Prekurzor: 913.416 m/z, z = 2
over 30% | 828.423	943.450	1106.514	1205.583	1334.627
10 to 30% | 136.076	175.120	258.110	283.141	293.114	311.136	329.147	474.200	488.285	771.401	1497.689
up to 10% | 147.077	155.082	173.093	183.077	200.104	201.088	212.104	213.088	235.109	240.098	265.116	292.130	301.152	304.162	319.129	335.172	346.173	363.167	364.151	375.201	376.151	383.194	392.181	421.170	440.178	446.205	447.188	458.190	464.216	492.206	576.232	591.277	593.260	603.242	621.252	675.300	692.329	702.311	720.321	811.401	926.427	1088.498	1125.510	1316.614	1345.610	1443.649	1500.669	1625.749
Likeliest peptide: EAGAYEVYDGPADLAER (99%)
Chemical formula: C79H116N20O30; Theoretical neutral mass: 1824.8166 Da; Matched intensity: 89%; Cleavages seen: 13 of 16; Source protein: Phosphoglycolate phosphatase (gph1, A0ABY3YVZ8); Neutral mass: 1824.817 Da; Residues the ladder does not order: E1-A2, P11-D13
Identified fragments: {"immonium Y": 136.076, "int GP": 155.082, "a2": 173.093, "y1": 175.120, "b2-18": 183.077, "int AGA": 200.104, "b2": 201.088, "int AY": 235.109, "b3-18": 240.098, "b3": 258.110, "int GAY": 292.130, "int YE": 293.114, "a4": 301.152, "y2": 304.162, "b4-18": 311.136, "b4": 329.147, "int AGAY": 363.167, "int AYE": 364.151, "y3": 375.201, "int YEV": 392.181, "int GAYE": 421.170, "a5": 464.216, "b5-18": 474.200, "y4": 488.285, "b5": 492.206, "a6": 593.260, "b6-18": 603.242, "b6": 621.252, "a7": 692.329, "b7-18": 702.311, "b7": 720.321, "y7": 771.401, "y8-17": 811.401, "y8": 828.423, "y9-17": 926.427, "y9": 943.450, "y10-18": 1088.498, "y10": 1106.514, "y11": 1205.583, "y12-18": 1316.614, "y12": 1334.627, "y13": 1497.689, "y15": 1625.749}

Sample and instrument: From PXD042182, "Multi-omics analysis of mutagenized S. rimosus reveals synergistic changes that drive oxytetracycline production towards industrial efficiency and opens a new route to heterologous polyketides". The sample derives from Streptomyces rimosus subsp. rimosus. Experimental condition: material: cells. Enzyme used for proteolysis: trypsin. Which instrument? Q Exactive HF. Multiply charged fragments may be listed at their singly charged m/z, since the data were charge-deconvoluted.